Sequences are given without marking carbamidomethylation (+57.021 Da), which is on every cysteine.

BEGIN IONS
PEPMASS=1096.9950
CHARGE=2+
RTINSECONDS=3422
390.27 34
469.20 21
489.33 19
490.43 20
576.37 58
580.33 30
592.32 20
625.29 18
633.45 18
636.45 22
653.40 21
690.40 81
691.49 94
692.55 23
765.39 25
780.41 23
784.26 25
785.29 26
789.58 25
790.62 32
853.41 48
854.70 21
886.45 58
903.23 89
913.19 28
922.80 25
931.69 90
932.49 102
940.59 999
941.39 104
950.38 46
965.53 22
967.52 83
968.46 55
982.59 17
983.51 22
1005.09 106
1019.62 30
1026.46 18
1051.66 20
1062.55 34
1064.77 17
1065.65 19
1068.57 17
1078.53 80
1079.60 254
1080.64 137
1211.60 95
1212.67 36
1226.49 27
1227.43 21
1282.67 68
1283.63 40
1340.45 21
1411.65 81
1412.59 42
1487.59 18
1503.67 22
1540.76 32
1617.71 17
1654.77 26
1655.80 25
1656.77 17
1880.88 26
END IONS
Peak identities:
- 390.27: y3 +NTR
- 489.33: y4 +V
- 576.37: y5 +S
- 690.40: y6 +N
- 853.41: y7 +Y
- 967.52: y8 +N
- 1211.60: y10 +DE
- 1282.67: y11 +A
- 1411.65: y12 +E
- 1540.76: y13 +E
- 1654.77: y14 +N
- 940.59: y16^2+ +PQ
- 1005.09: y17^2+ +E
- 653.40: b6
- 982.59: b9 +EEA
- 1226.49: b11 +DE
- 1503.67: b13 +NY
- 1617.71: b14 +N
- 1078.53: y9-18
- 931.69: y16-18^2+
- 636.45: b6-17
- 765.39: b7-17
- 965.53: b9-17
- 1079.60: b10-18 or y9-17
- 968.46: y8 isotope
- 1212.67: y10 isotope
- 1227.43: b11 isotope
- 1283.63: y11 isotope
- 1412.59: y12 isotope
- 1655.80: y14 isotope
Best match: AIEPQNEEADENYNSVNTR, confident
Molecular formula: C89H137N27O38; Precursor mass error: +6.2 ppm; Bonds covered: 13 of 18; Residues the ladder does not order: A1-I2, P4-Q5, D10-E11, N17-R19

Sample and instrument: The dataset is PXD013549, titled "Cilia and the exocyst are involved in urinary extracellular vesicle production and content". The sample was sourced from Canis lupus familiaris. Sample conditions: strain: MDCK; material: extracellular vesicles from conditioned medium; medium: MEM with 5% exosome-depleted FBS; extract: ultracentrifugation pellet, tryptic digest. The proteins underwent trypsin digestion. What were the spectra measured on? LTQ Orbitrap Elite. Fragment masses are of low resolution, good to about 0.5 m/z.